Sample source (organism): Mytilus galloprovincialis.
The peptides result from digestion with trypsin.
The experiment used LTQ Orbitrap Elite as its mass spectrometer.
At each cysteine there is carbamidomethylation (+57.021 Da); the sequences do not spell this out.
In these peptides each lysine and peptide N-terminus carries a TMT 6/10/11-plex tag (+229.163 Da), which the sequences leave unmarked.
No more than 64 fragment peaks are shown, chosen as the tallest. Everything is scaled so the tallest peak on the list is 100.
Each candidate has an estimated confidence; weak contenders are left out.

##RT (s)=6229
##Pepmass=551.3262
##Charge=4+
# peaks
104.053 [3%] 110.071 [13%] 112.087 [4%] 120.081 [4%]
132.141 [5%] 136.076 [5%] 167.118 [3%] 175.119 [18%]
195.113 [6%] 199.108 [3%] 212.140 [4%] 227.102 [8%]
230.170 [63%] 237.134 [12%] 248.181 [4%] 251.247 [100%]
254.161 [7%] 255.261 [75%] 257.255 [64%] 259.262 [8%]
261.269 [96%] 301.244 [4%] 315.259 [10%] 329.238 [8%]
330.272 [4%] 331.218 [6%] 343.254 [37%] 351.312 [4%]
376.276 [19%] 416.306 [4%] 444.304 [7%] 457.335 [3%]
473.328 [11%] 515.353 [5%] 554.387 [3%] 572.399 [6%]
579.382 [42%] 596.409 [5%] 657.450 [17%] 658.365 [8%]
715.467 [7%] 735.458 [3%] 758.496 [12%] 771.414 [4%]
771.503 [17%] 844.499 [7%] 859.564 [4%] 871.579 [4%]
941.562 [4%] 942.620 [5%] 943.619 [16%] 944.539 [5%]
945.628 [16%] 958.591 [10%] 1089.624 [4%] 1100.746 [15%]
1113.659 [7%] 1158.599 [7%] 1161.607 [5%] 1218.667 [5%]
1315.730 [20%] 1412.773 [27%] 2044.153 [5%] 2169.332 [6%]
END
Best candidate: LPRPPPPEMPESLKR (prob. 99%)
Molecular formula: C94[13C]8H170N24[15N]2O25S; Monoisotopic mass: 2201.2760 Da; Precursor error: -0.1 ppm; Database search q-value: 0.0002; Species: Mytilus galloprovincialis; Precursor neutral mass: 2201.276 Da
Peak identities:
intact tag 230.170
b(3)-NH3 579.382
b(1) 343.254
y(10) 1412.773
y(9) 1315.730
y(1) 175.119
a(1) 315.259
y(6) 958.591
y(9)²⁺ 658.365
y(4)-NH3 715.467
b(8) 1113.659
y(5)-NH3 844.499
y(8) 1218.667
y(2)-NH3 515.353
b(3) 596.409
y(7) 1089.624
y(6)-NH3 941.562
immonium R-NH3 112.087
immonium M 104.053